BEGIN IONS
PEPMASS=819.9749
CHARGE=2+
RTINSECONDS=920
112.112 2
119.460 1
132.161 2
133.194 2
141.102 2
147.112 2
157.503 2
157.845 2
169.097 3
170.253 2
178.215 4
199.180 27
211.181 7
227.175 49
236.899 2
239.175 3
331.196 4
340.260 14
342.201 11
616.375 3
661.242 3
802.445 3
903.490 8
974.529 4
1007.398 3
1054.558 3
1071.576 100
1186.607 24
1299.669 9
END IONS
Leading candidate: LLLLDPATGELQLSR
Chance of being right: 99%
Next best: nothing close
Mass error: +0.0 ppm | Intensity explained: 87% | Measured neutral mass: 1637.935 Da
Annotation:
  616.375 y5
  802.445 y7
  903.490 y8
  974.529 y9
  1071.576 y10
  1186.607 y11
  1299.669 y12
  227.175 b2
  340.260 b3
  1054.558 y10-NH3
  199.180 a2
  141.102 int(PA-CO)
  169.097 int(PA)
  342.201 int(LLD)

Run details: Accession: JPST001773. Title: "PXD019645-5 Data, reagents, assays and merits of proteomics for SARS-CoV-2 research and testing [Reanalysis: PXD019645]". The digestion used trypsin. Spectrometer: Orbitrap Fusion Lumos.